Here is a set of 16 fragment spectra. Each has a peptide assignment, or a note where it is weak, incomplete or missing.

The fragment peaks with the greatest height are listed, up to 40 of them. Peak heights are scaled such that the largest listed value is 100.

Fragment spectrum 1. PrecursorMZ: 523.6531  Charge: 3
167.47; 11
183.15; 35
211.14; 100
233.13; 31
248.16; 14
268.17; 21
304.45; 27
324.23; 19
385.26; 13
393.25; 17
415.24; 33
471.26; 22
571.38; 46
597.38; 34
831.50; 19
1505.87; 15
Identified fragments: 248.16 -> y2; 268.17 -> int PVA; 324.23 -> int PLI; 415.24 -> b4; 471.26 -> int IPYP; 571.38 -> y5; 831.50 -> y7
Rank 1: FPVAPLIPYPLITK
Confidence: 0.90
Protein: RNA-binding protein 25 (RBM25, P49756); Residues: 248-261

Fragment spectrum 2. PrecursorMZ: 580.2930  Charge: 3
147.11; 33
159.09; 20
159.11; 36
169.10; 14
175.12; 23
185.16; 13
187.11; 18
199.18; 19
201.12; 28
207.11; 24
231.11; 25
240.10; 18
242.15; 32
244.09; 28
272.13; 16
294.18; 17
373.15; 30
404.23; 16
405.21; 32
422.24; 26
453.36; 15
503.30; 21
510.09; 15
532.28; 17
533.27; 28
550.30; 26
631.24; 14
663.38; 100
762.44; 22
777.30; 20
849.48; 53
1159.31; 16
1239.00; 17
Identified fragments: 147.11 -> y1; 159.11 -> int SV-28; 169.10 -> int SV-18; 187.11 -> int SV; 201.12 -> int LS; 242.15 -> int LQ; 244.09 -> int NE; 294.18 -> y2; 373.15 -> b3-18; 404.23 -> y3-18; 405.21 -> y3-17; 422.24 -> y3; 532.28 -> y4-18; 533.27 -> y4-17; 550.30 -> y4; 631.24 -> b5-18; 663.38 -> y5; 762.44 -> y6; 777.30 -> b7; 849.48 -> y7
Rank 1: EFNEEGALSVLQQFK
Confidence: 0.99
Protein: Heterogeneous nuclear ribonucleoprotein R (HNRNPR, O43390); Residues: 70-84

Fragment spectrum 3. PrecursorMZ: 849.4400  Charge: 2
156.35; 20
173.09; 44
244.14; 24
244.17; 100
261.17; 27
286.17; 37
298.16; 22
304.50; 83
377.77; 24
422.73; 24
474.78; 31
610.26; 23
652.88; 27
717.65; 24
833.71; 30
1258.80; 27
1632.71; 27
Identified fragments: 173.09 -> b2; 244.17 -> y2
Rank 1: TAVHAGNINFKWDPK
Confidence: 0.60

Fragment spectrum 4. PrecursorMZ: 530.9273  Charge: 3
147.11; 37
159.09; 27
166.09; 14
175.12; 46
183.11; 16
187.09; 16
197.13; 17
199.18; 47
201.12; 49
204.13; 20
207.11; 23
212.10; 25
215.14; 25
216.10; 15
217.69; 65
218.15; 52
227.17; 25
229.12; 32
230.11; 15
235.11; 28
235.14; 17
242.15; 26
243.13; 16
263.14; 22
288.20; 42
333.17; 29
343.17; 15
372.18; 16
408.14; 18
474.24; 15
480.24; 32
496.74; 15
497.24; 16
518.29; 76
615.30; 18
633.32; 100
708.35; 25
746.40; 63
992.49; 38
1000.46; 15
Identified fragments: 147.11 -> y1; 201.12 -> y2-17; 212.10 -> b3-18; 218.15 -> y2; 230.11 -> b3; 333.17 -> y3; 408.14 -> int YED; 474.24 -> b5-18; 480.24 -> y4; 708.35 -> y6; 1000.46 -> y8
Rank 1: GTAYVVYEDIFDAK
Confidence: 0.99
Protein: Splicing factor 3B subunit 6 (SF3B6, Q9Y3B4); Residues: 58-71

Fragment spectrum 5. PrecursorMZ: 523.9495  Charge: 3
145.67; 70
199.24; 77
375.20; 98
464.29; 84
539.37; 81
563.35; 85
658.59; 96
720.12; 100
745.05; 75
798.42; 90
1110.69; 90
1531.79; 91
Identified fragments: 375.20 -> b7(2+); 464.29 -> y4
Rank 1: ADYSKLAPIM[+15.9949]FGIK
Confidence: 0.60

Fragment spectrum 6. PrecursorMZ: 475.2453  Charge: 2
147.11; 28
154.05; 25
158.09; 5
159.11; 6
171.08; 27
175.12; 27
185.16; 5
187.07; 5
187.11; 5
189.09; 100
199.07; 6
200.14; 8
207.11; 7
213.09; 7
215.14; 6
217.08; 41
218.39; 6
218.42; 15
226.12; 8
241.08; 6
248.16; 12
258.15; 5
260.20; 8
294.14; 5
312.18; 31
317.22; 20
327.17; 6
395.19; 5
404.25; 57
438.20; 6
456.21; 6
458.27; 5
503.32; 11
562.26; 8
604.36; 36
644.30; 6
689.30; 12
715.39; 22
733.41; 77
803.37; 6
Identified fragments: 147.11 -> y1; 159.11 -> int VS-28; 187.11 -> int VS; 189.09 -> a2; 199.07 -> b2-18; 217.08 -> b2; 258.15 -> int SGL; 260.20 -> y2; 317.22 -> y3; 404.25 -> y4; 503.32 -> y5; 604.36 -> y6; 715.39 -> y7-18; 733.41 -> y7; 803.37 -> b8
Rank 1: SEETVSGLK
Confidence: 0.99
Protein: Cleavage and polyadenylation specificity factor subunit 1 (CPSF1, Q10570); Residues: 1110-1118

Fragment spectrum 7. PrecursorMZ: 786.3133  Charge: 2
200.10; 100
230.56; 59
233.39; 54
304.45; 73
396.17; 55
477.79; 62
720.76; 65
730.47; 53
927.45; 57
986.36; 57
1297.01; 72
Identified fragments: 200.10 -> b2
Rank 1: AQEAM[+15.9949]M[+15.9949]DETPDSSK
Confidence: 0.60

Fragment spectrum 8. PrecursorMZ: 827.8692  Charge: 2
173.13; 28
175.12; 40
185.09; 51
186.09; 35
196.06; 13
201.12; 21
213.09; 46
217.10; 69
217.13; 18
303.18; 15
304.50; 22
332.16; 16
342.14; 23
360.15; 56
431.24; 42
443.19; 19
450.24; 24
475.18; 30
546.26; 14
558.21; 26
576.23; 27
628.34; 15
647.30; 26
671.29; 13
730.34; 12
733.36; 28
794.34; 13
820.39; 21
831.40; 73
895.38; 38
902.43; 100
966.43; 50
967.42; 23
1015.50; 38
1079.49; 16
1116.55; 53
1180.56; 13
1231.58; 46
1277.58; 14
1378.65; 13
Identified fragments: 175.12 -> y1; 185.09 -> a2; 213.09 -> b2; 303.18 -> y2; 332.16 -> a3; 342.14 -> b3-18; 360.15 -> b3; 431.24 -> y3; 475.18 -> b4; 546.26 -> y4; 558.21 -> b5-18; 576.23 -> b5; 647.30 -> y5; 671.29 -> b6-18; 794.34 -> y6; 831.40 -> y7-64; 895.38 -> y7; 902.43 -> y8-64; 966.43 -> y8; 1116.55 -> y10-64; 1180.56 -> y10; 1277.58 -> y11-18; 1378.65 -> y12-64
Rank 1: DPFDTLATM[+15.9949]TDQQR
Confidence: 0.99
Protein: Zinc finger RNA-binding protein (ZFR, Q96KR1); Residues: 994-1007

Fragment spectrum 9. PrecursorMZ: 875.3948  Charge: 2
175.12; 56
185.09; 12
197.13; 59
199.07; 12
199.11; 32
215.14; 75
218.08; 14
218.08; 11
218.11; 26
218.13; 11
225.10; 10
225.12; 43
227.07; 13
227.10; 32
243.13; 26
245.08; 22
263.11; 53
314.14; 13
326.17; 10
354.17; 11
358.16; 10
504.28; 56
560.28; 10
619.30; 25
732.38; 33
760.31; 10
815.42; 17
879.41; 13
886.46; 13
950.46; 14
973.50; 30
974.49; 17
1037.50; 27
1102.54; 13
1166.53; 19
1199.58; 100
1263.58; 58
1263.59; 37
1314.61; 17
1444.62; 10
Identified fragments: 175.12 -> y1; 199.11 -> int PE-28; 215.14 -> a2; 225.12 -> b2-18; 227.07 -> int ED-18; 227.10 -> int PE; 243.13 -> b2; 245.08 -> int ED; 314.14 -> int PES; 354.17 -> b3-18; 358.16 -> int LED; 504.28 -> y4; 619.30 -> y5; 732.38 -> y6; 815.42 -> y7-64; 879.41 -> y7; 886.46 -> y8-64; 950.46 -> y8; 973.50 -> y9-64; 1037.50 -> y9; 1102.54 -> y10-64; 1166.53 -> y10; 1199.58 -> y11-64; 1263.59 -> y11; 1314.61 -> y12-64
Rank 1: ELEDPESAM[+15.9949]LDTLDR
Confidence: 0.99
Protein: Spermatogenesis-associated serine-rich protein 2 (SPATS2, Q86XZ4); Residues: 160-174

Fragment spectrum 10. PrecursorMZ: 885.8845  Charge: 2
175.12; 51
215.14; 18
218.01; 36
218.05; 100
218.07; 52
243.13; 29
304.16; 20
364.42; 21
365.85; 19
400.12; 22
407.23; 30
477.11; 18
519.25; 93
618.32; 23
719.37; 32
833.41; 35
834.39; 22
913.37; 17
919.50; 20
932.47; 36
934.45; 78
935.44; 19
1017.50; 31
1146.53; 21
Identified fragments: 175.12 -> y1; 215.14 -> a2; 243.13 -> b2; 304.16 -> y2; 519.25 -> y4; 618.32 -> y5; 719.37 -> y6; 833.41 -> y7; 934.45 -> y8; 1017.50 -> y9-64
Rank 1: IENGM[+15.9949]EM[+15.9949]TNTVSQER
Confidence: 0.99
Protein: AT-rich interactive domain-containing protein 4A (ARID4A, P29374); Residues: 871-885

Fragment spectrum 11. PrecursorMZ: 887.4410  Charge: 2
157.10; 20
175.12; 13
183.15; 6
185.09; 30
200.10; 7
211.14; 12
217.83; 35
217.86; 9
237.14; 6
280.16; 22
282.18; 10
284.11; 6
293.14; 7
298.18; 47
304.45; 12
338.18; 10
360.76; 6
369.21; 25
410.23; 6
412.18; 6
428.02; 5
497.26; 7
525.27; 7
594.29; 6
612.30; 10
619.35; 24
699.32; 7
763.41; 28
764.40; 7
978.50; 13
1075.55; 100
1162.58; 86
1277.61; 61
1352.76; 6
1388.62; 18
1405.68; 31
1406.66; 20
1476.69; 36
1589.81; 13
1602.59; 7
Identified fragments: 157.10 -> a2; 175.12 -> y1; 183.15 -> int PL-28; 185.09 -> b2; 200.10 -> int AQ; 211.14 -> int PL; 280.16 -> b3-18; 282.18 -> int PLA; 298.18 -> b3; 338.18 -> y2; 369.21 -> b4; 497.26 -> b5; 525.27 -> int PLAQD; 594.29 -> b6-18; 612.30 -> b6; 619.35 -> y5; 699.32 -> b7; 763.41 -> y7; 978.50 -> y9; 1075.55 -> y10; 1162.58 -> y11; 1277.61 -> y12; 1388.62 -> y13-17; 1405.68 -> y13; 1476.69 -> y14; 1589.81 -> y15
Rank 1: SPLAQDSPSQGSPALYR
Confidence: 0.99
Protein: Cell division cycle-associated protein 2 (CDCA2, Q69YH5); Residues: 120-136

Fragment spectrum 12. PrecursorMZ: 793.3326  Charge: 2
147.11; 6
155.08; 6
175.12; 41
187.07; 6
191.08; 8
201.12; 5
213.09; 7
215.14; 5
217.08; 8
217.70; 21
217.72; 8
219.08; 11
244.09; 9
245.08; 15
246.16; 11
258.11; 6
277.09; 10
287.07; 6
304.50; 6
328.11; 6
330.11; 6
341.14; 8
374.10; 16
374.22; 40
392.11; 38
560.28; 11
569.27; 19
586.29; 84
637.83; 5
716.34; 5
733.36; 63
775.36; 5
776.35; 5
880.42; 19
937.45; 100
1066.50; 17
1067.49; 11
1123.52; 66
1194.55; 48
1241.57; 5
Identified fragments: 175.12 -> y1; 187.07 -> int GE; 191.08 -> int M[+15.9949]A-28; 213.09 -> int PD; 217.08 -> a2; 219.08 -> int M[+15.9949]A; 244.09 -> int DQ; 245.08 -> b2; 246.16 -> y2; 258.11 -> int AGE; 277.09 -> int EM[+15.9949]; 328.11 -> b3-64; 341.14 -> int PDQ; 374.10 -> b3-18; 374.22 -> y3; 392.11 -> b3; 569.27 -> y5-17; 586.29 -> y5; 716.34 -> y6-17; 733.36 -> y6; 880.42 -> y7; 937.45 -> y8; 1066.50 -> y9; 1123.52 -> y10; 1194.55 -> y11
Rank 1: DEM[+15.9949]AGEGFFPDQAR
Confidence: 0.99
Protein: Torsin-4A (TOR4A, Q9NXH8); Residues: 377-390

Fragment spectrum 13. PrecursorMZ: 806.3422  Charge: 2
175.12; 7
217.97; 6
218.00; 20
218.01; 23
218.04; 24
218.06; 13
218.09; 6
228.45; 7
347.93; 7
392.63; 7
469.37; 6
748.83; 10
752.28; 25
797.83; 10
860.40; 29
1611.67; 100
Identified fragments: 175.12 -> y1; 748.83 -> y13(2+); 752.28 -> b6; 797.83 -> prec-17(2+); 860.40 -> y8; 1611.67 -> prec
Rank 1: DRDYSDHPSGGSYR
Confidence: 0.60

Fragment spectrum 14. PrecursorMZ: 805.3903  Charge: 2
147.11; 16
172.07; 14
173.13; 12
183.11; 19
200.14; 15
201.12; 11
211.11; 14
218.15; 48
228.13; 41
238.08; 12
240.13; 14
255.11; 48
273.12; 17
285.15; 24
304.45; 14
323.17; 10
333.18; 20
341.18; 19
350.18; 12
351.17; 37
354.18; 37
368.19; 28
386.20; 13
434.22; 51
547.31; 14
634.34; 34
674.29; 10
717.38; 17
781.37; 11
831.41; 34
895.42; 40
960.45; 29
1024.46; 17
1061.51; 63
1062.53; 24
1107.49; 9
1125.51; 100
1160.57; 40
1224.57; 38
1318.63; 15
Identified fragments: 147.11 -> y1; 172.07 -> int NG; 200.14 -> a2; 201.12 -> y2-17; 211.11 -> b2-17; 218.15 -> y2; 228.13 -> b2; 255.11 -> int NGT-18; 273.12 -> int NGT; 285.15 -> b3; 333.18 -> y3; 368.19 -> b4-18; 386.20 -> b4; 434.22 -> y4; 547.31 -> y5; 634.34 -> y6; 717.38 -> y7-64; 781.37 -> y7; 831.41 -> y8-64; 895.42 -> y8; 1024.46 -> y9; 1061.51 -> y10-64; 1107.49 -> y10-18; 1125.51 -> y10; 1160.57 -> y11-64; 1224.57 -> y11
Rank 1: INGTVTENM[+15.9949]SLTDAK
Confidence: 0.99
Protein: Tight junction protein 1 (TJP1, Q07157); Residues: 232-246

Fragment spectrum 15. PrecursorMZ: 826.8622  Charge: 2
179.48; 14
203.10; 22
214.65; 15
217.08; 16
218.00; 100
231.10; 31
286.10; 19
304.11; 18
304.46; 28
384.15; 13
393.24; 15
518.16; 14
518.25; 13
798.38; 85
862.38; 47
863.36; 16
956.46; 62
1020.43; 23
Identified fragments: 203.10 -> a2; 231.10 -> b2; 286.10 -> int TDS-18; 304.11 -> int TDS; 862.38 -> y8; 956.46 -> y10-64; 1020.43 -> y10
Rank 1: TETDSVGTPQSNGGM[+15.9949]R
Confidence: 0.60

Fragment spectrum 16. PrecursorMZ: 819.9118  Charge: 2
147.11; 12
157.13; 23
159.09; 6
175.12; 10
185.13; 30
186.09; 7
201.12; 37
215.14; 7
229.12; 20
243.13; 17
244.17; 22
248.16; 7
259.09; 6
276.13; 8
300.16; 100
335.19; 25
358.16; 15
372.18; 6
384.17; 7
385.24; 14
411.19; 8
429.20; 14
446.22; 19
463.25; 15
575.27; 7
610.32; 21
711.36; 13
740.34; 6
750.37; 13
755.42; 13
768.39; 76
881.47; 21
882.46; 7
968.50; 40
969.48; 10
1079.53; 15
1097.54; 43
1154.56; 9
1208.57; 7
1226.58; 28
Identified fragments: 175.12 -> y1; 201.12 -> a2; 229.12 -> b2; 300.16 -> b3; 1208.57 -> y10-18; 1226.58 -> y10
Rank 1: DLALNLESQM[+15.9949]VFSR
Confidence: 0.90
Protein: Ankyrin repeat and IBR domain-containing protein 1 (ANKIB1, Q9P2G1); Residues: 192-205

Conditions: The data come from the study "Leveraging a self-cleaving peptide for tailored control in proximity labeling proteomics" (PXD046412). The origin of the sample is Homo sapiens. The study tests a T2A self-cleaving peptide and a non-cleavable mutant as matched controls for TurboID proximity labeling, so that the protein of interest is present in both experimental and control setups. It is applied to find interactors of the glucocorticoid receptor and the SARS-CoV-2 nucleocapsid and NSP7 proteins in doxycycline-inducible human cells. Digestion of the proteins employed trypsin. Instrument | Q Exactive HF. Fragment peaks have been charge-reduced to 1+ wherever their charge could be determined.